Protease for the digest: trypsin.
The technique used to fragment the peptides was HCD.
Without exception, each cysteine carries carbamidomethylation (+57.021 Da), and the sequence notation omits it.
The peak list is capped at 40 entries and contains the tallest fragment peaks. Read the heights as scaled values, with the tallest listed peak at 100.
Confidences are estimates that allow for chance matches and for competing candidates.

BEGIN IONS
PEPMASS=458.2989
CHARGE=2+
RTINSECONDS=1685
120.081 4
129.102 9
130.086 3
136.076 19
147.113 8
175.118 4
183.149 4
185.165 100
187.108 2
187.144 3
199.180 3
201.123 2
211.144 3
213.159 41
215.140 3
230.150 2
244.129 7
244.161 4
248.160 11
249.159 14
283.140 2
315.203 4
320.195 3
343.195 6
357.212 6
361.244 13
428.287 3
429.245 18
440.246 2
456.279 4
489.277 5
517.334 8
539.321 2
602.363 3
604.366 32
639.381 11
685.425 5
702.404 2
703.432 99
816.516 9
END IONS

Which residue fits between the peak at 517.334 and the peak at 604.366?
The peaks are 87.032 apart, matching serine (S) with residue mass 87.032.

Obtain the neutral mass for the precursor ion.
914.583 Da, which is the difference m/z − 1.00728 multiplied by 2.

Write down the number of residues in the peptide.
The peptide is 9 residues long.

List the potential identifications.
1. VIVSGVLTK, 99%

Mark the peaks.
y1-H2O 129.102; y1-NH3 130.086; y1 147.113; a2 185.165; VS internal 187.108; LT-CO internal 187.144; b2 213.159; LT internal 215.140; y2-H2O 230.150; VSG internal 244.129; y2 248.160; VSGV internal 343.195; IVSG internal 357.212; y3 361.244; a5 428.287; b5 456.279; y5 517.334; y6 604.366; y7-H2O 685.425; y7 703.432; y8 816.516

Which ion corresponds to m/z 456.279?
m/z 456.279 = b5; the first 5 residues (VIVSG), charge 1+.

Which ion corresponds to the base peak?
That peak, m/z 185.165, is a2: the first 2 residues (VI), charge 1+, minus CO.